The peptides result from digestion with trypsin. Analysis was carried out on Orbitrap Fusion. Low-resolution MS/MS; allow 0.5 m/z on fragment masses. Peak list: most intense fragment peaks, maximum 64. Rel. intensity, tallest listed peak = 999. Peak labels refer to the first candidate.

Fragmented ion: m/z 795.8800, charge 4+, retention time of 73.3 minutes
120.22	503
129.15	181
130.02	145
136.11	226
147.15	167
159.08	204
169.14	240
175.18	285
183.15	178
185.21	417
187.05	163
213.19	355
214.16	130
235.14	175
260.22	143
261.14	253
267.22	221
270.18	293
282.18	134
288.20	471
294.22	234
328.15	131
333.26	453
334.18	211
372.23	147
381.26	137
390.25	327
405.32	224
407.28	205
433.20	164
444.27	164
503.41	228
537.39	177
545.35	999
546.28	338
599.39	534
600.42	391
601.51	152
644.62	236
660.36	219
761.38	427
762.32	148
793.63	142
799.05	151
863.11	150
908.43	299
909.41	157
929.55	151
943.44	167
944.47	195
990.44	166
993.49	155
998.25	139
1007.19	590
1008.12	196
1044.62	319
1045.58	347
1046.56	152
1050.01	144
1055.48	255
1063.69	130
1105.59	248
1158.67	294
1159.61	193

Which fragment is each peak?
175.18 -> y(1); 333.26 -> y(3); 545.35 -> y(5); 660.36 -> y(6); 761.38 -> y(7); 381.26 -> y(7)++; 908.43 -> y(8); 1055.48 -> y(9); 990.44 -> y(19)++; 187.05 -> b(2); 444.27 -> b(5); 1105.59 -> b(12); 799.05 -> b(16)++; 863.11 -> b(18)++; 1007.19 -> b(22)++; 1063.69 -> b(23)++; 169.14 -> b(2)-H2O; 159.08 -> a(2); 120.22 -> imm. F; 546.28 -> y(5) isotope; 762.32 -> y(7) isotope; 909.41 -> y(8) isotope

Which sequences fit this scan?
{"DAGAEVLHGGVVPHQEGASSGGIFFTDPDGTR": "very strong"}

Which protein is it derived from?
Lactoylglutathione lyase (MSMEI_6561, I7GBJ6), residues 96 to 127; number of other genes with the same peptide: 1.

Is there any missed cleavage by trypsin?
Zero missed sites.

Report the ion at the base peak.
m/z: 545.35 | Ion: y(5) | Description: the last 5 residues (PDGTR), charge 1+

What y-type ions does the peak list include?
y1, y3, y5, y6, y7, y8, y9 and y19.